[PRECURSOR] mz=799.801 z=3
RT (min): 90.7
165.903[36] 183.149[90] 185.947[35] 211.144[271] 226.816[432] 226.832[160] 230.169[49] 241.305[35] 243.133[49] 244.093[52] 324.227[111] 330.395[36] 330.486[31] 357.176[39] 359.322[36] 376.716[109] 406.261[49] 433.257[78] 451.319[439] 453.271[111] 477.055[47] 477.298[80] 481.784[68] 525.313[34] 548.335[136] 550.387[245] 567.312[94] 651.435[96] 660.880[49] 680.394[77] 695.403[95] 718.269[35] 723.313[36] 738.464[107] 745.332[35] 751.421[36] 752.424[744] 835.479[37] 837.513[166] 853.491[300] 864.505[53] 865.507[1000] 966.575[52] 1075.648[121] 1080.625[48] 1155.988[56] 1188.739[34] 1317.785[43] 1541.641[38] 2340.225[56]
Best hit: [TMTpro]-TAAFGIPLIENIDSTVK[TMTpro] (99%)
PTMs: a TMTpro tag on the N-terminus and a TMTpro tag on K17
Elemental formula: C97[13C]14H183N21[15N]4O32
Bonds covered: 15 of 16
Species: Bdellovibrio bacteriovorus
Observed mass: 2396.381 Da
Order not shown by the fragments: P7-L8
Fragment ions:
451.32	y(1)
550.39	y(2)
651.44	y(3)
738.46	y(4)
853.49	y(5)
966.58	y(6)
1080.63	y(7)
406.26	b(1)
477.30	b(2)
548.34	b(3)
695.40	b(4)
752.42	b(5)
865.51	b(6)
1075.65	b(8)
1188.74	b(9)
835.48	y(5)-H2O
837.51	a(6)
183.15	int. IP-CO
211.14	int. IP
243.13	int. IE
244.09	int. EN
324.23	int. IPL
357.18	int. IEN
453.27	int. PLIE
567.31	int. PLIEN
680.39	int. PLIENI

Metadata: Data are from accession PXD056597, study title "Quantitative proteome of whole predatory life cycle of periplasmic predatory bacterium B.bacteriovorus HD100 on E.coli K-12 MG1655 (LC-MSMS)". The sample analysed here came from Bdellovibrio bacteriovorus HD100. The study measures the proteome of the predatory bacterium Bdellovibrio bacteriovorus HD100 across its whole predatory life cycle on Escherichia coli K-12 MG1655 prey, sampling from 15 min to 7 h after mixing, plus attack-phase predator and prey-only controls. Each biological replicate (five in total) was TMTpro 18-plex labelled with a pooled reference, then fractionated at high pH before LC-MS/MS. Conditions of this sample: strain: HD100 and K-12 MG1655; material: cell pellet; genotype: wild type; medium: Ca/HEPES buffer. The proteins had been digested by trypsin. Spectra were acquired on Orbitrap Fusion Lumos.